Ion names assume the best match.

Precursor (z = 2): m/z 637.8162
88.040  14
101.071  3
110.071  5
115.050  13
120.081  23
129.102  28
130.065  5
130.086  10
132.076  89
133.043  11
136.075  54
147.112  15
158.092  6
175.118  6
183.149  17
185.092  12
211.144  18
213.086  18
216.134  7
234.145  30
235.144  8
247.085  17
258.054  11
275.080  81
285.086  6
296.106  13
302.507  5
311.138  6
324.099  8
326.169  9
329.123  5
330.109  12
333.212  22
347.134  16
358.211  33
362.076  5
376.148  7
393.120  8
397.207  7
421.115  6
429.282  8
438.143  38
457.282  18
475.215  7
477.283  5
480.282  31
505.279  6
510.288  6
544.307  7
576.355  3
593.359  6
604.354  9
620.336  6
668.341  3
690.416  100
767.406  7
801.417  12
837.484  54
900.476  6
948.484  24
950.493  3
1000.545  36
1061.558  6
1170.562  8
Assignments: y(1) +K 147.112; y(2) +S 234.145; y(3) +V 333.212; y(4) +F 480.282; y(5) +I 593.359; y(6) +P 690.416; y(7) +F 837.484; y(8) +Y 1000.545; b(2) +NC[Carbamidomethyl] 275.080; b(3) +Y 438.143; y(1)-H2O 129.102; y(1)-NH3 130.086; y(2)-H2O 216.134; b(2)-NH3 258.054; b(3)-NH3 421.115; a(2) 247.085; internal PI-CO 183.149; internal PI 211.144; internal C[Carbamidomethyl]Y-CO 296.106; internal YF 311.138; internal C[Carbamidomethyl]Y 324.099; internal FPI 358.211; internal PIFV 457.282; internal FPIF 505.279; internal PIFVS 544.307; immonium F 120.081; immonium C(cam) 133.043; immonium Y 136.075
Leading candidate: NC[Carbamidomethyl]YFPIFVSK
How sure: almost certain, 99%
Close rivals: -
Formula: C61H87N13O15S
Intensity explained: 65%
Bonds covered: 8 of 9
Taxon: Nasonia vitripennis
Precursor neutral mass: 1273.618 Da
Order taken from the database: N1-C2
Looks chimeric with: DPIFYQLYSK (2+), giving b(2) 213.086; b(3) 326.169; y(3) 397.207; y(4) 510.288; y(6) 801.417; y(7) 948.484; y(8) 1061.558

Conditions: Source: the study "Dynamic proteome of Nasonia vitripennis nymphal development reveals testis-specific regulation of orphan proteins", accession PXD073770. The sample comes from Nasonia vitripennis. Proteins were digested with trypsin. The instrument in this experiment was Q Exactive HF.